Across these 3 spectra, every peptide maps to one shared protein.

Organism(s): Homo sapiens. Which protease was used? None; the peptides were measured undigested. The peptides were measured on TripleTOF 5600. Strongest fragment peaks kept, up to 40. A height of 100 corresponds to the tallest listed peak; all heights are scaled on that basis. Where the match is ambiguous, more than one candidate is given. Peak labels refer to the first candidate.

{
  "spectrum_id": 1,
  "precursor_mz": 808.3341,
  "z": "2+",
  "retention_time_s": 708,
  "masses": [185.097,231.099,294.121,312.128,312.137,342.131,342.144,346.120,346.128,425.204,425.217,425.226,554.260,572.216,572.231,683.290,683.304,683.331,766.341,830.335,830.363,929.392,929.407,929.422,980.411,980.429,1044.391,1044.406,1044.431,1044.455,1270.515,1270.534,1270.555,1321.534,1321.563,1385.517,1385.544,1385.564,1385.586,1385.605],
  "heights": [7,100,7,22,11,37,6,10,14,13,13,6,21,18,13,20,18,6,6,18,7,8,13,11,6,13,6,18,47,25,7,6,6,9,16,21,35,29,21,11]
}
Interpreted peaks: {"y2": 231.099, "y3": 346.128, "y5": 572.216, "b3": 312.128, "b4": 425.217, "b5": 554.260, "b6": 683.304, "b7": 830.335, "b8": 929.407, "b9": 1044.431, "b11": 1270.534, "b12": 1385.544, "y9-H2O": 1044.391, "b3-H2O": 294.121, "b7-CH4SO": 766.341, "b12-CH4SO": 1321.563, "internal DPE": 342.131}
Candidate sequences:
1. SSHLEEM[Oxidation]VDPEDPD - strong

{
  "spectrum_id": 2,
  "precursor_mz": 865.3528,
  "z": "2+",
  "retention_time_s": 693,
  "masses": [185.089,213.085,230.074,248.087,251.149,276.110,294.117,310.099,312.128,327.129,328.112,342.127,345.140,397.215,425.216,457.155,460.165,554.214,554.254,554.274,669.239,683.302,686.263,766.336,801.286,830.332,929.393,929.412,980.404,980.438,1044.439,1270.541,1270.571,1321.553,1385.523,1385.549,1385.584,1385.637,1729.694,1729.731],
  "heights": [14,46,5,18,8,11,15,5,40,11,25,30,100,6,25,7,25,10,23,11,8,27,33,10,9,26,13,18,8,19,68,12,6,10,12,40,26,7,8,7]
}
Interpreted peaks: {"y2": 248.087, "y3": 345.140, "y4": 460.165, "y6": 686.263, "y7": 801.286, "b3": 312.128, "b4": 425.216, "b5": 554.254, "b6": 683.302, "b7": 830.332, "b8": 929.412, "b9": 1044.439, "b11": 1270.541, "b12": 1385.549, "y2-H2O": 230.074, "y3-H2O": 327.129, "y3-NH3": 328.112, "y6-NH3": 669.239, "b3-H2O": 294.117, "b7-CH4SO": 766.336, "b12-CH4SO": 1321.553, "internal DP": 213.085, "internal HL": 251.149, "internal DPE": 342.127, "internal DPED": 457.155}
Candidate sequences:
1. SSHLEEM[Oxidation]VDPEDPDN - very strong

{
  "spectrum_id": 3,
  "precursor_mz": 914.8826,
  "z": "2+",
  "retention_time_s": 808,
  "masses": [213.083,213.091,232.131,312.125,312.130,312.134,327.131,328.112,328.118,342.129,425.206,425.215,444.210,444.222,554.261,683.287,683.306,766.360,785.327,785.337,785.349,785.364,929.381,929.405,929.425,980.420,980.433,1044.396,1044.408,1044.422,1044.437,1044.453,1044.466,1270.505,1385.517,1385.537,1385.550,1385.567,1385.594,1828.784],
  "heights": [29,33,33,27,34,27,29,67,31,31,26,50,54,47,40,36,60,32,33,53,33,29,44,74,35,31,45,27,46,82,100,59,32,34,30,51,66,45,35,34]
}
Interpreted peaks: {"y2": 232.131, "y4": 444.210, "y7": 785.327, "b3": 312.130, "b4": 425.215, "b5": 554.261, "b6": 683.306, "b8": 929.405, "b9": 1044.437, "b11": 1270.505, "b12": 1385.550, "b9-CH4SO": 980.433, "internal PDN": 327.131, "internal DPD": 328.112, "internal DPE": 342.129}
Candidate sequences:
1. SSHLEEM[Oxidation]VDPEDPDNV - very strong

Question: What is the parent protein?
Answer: Interferon alpha/beta receptor 2 (IFNAR2, P48551).

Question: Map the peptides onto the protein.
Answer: SSHLEEMVDPEDPD (450-463), SSHLEEMVDPEDPDN (450-464), SSHLEEMVDPEDPDNV (450-465).

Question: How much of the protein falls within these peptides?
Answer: 3% coverage, from 16 of 515 residues.